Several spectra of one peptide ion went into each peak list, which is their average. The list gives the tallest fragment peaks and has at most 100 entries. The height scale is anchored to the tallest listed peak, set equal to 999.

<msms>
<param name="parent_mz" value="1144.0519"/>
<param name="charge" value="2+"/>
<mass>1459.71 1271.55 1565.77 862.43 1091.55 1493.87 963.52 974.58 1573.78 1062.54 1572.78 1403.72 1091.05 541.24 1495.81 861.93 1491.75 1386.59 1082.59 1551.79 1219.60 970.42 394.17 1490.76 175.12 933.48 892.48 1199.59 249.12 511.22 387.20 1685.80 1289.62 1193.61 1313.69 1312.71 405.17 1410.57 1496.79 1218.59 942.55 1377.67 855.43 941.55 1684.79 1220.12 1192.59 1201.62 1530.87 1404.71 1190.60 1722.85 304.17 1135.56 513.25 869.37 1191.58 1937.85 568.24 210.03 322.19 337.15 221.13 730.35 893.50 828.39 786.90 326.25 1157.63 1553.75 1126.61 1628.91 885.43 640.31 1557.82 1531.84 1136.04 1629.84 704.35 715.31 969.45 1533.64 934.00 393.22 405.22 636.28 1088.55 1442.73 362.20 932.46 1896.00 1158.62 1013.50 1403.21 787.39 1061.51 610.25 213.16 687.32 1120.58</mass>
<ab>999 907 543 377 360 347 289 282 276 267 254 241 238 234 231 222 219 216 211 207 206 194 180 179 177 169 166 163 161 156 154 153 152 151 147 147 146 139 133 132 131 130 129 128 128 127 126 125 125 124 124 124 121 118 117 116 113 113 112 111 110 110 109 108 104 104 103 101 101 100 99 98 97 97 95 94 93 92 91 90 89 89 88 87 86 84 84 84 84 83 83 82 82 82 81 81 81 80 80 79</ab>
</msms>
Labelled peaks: {"1459.71": "y(13)", "862.43": "y(8)", "1573.78": "y(14) isotope", "1062.54": "y(10)", "1572.78": "y(14)", "175.12": "y(1)", "1199.59": "y(11)", "249.12": "a(2)", "405.17": "b(3)", "1135.56": "prec-NH3 2+", "1937.85": "b(16)-NH3", "568.24": "b(4)", "730.35": "y(13) 2+", "828.39": "b(6)", "786.90": "y(14) 2+", "715.31": "b(5)", "969.45": "b(16)-NH3 2+", "1013.50": "b(17) 2+", "787.39": "y(7)-H2O", "1061.51": "y(18)-H2O 2+", "687.32": "a(5)"}
Matches:
1. FEQYFLPYHSLGMVQNASR: 0.99
Chemical formula: C105H151N27O29S
Bond coverage: 9 of 18
Source protein: Uncharacterized protein YphG (yphG, P76585)
Protein positions: 337-355
Taxon: Escherichia coli
Residues whose order the peaks leave open: F1-Q3, P7-Y8, S10-L11, G12-A17

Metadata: Species: Escherichia coli. Fragmented using HCD.